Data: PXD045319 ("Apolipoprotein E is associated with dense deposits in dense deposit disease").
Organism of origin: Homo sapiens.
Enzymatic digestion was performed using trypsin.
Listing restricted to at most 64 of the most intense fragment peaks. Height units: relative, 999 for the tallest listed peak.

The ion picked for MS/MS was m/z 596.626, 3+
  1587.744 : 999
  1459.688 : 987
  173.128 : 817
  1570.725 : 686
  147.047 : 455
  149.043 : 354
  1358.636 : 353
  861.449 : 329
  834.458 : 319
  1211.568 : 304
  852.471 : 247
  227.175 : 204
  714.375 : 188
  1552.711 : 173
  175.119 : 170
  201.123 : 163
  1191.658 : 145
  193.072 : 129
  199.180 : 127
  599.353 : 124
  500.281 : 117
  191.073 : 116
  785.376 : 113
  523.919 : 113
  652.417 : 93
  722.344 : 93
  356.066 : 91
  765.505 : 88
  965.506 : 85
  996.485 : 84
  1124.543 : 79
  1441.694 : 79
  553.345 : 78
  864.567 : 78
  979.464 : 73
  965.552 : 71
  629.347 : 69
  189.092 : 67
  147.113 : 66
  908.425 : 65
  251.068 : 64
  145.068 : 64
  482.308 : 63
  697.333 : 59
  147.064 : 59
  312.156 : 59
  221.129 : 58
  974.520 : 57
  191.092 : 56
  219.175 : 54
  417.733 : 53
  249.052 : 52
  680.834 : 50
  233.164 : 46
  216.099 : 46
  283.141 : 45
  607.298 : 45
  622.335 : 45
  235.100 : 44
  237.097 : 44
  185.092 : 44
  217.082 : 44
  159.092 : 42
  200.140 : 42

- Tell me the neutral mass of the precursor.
  The neutral mass is 1786.856 Da, from (m/z − 1.00728) × 3.

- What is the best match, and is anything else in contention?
  SLQTFSQAWFTC[Carbamidomethyl]RR (high)

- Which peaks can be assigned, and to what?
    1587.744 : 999 [y12]
  1459.688 : 987 [y11]
  173.128 : 817 [a2]
  1570.725 : 686 [y12-NH3]
  147.047 : 455 [none]
  149.043 : 354 [none]
  1358.636 : 353 [y10]
  861.449 : 329 [none]
  834.458 : 319 [none]
  1211.568 : 304 [y9]
  852.471 : 247 [none]
  227.175 : 204 [none]
  714.375 : 188 [none]
  1552.711 : 173 [none]
  175.119 : 170 [y1]
  201.123 : 163 [b2]
  1191.658 : 145 [none]
  193.072 : 129 [none]
  199.180 : 127 [none]
  599.353 : 124 [none]
  500.281 : 117 [none]
  191.073 : 116 [none]
  785.376 : 113 [y12-H2O++]
  523.919 : 113 [none]
  652.417 : 93 [none]
  722.344 : 93 [y5-NH3]
  356.066 : 91 [none]
  765.505 : 88 [none]
  965.506 : 85 [none]
  996.485 : 84 [y7]
  1124.543 : 79 [y8]
  1441.694 : 79 [y11-H2O]
  553.345 : 78 [none]
  864.567 : 78 [none]
  979.464 : 73 [y7-NH3]
  965.552 : 71 [none]
  629.347 : 69 [none]
  189.092 : 67 [none]
  147.113 : 66 [none]
  908.425 : 65 [y6-NH3]
  251.068 : 64 [none]
  145.068 : 64 [none]
  482.308 : 63 [none]
  697.333 : 59 [none]
  147.064 : 59 [none]
  312.156 : 59 [b3-NH3]
  221.129 : 58 [none]
  974.520 : 57 [none]
  191.092 : 56 [none]
  219.175 : 54 [none]
  417.733 : 53 [none]
  249.052 : 52 [none]
  680.834 : 50 [none]
  233.164 : 46 [none]
  216.099 : 46 [int SQ]
  283.141 : 45 [none]
  607.298 : 45 [none]
  622.335 : 45 [none]
  235.100 : 44 [none]
  237.097 : 44 [none]
  185.092 : 44 [none]
  217.082 : 44 [none]
  159.092 : 42 [imm(W)]
  200.140 : 42 [none]
Apparently also in the isolation window: GDGVVLVAPPLR [z=2] - y4 482.31, y5 553.35, y6 652.42, y8 864.57